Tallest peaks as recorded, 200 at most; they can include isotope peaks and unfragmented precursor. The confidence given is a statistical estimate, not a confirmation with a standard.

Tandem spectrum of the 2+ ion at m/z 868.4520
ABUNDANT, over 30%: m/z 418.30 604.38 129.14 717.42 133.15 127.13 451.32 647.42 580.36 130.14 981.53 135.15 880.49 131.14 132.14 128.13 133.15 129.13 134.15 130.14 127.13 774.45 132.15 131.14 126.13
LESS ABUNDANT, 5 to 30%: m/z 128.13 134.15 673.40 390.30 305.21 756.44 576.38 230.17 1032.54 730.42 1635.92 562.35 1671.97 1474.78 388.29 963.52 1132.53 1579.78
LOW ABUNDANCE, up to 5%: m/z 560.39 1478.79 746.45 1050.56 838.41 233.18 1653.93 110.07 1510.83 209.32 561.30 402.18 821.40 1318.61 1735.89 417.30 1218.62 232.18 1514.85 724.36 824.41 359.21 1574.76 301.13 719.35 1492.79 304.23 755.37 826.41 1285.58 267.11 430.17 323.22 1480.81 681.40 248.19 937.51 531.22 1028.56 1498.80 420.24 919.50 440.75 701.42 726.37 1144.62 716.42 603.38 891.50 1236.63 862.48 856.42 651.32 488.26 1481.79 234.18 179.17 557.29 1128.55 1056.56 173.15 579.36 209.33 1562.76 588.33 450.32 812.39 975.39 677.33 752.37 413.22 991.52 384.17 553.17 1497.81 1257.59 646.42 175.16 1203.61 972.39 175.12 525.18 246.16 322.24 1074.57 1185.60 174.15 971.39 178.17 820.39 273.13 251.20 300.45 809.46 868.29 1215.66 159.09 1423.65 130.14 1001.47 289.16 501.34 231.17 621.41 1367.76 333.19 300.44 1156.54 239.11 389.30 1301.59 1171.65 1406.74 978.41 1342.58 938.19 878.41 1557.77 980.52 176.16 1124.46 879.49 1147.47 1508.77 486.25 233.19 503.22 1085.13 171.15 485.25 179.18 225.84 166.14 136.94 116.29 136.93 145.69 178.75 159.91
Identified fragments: 451.32 y1 +K(+304.21) | 580.36 y2 +E | 717.42 y3 +H | 880.49 y4 +Y | 440.75 y4++ | 981.53 y5 +T | 1132.53 y6 +C(+47.98) | 1318.61 y7 +W | 418.30 b1 +(+304.21)-L | 604.38 b2 +W | 755.37 b3 +C(+47.98) | 856.42 b4 +T | 1156.54 b6 +YH | 1285.58 b7 +E | 562.35 y2-H2O | 862.48 y4-H2O | 963.52 y5-H2O | 1301.59 y7-NH3 | 838.41 b4-H2O | 1001.47 b5-H2O | 390.30 a1 | 576.38 a2 | 1128.55 a6 | 1257.59 a7 | 239.11 int HE-CO | 267.11 int HE | 273.13 int YH-CO | 301.13 int YH | 384.17 int TYH-H2O | 402.18 int TYH | 430.17 int YHE | 531.22 int TYHE | 553.17 int C(+47.98)TYH | 110.07 H immonium | 159.09 W immonium | 305.21 intact tag | 126.13 tag reporter | 127.13 tag reporter | 127.13 tag reporter | 128.13 tag reporter | 128.13 tag reporter | 129.13 tag reporter | 129.14 tag reporter | 130.14 tag reporter | 130.14 tag reporter | 130.14 tag reporter | 131.14 tag reporter | 131.14 tag reporter | 132.14 tag reporter | 132.15 tag reporter | 133.15 tag reporter | 133.15 tag reporter | 134.15 tag reporter | 134.15 tag reporter | 135.15 tag reporter
Shortlist:
#1 (+304.21)-LWC(+47.98)TYHEK(+304.21) (90%)
Formula: C66[13C]14H120N14[15N]4O22S
Precursor error: -0.1 ppm
Explained intensity: 78%
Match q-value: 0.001
From protein: Aldo-keto reductase family 1 member B1 (AKR1B1, P15121)
Organism: Homo sapiens
Measured neutral mass: 1734.889 Da
Order not shown by the fragments: none

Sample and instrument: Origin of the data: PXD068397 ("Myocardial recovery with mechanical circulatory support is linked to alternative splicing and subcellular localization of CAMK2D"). organism=Homo sapiens. The sample was digested using trypsin. Acquisition was done on Q Exactive HF-X. The software merged each recognised isotope cluster into one peak at charge 1.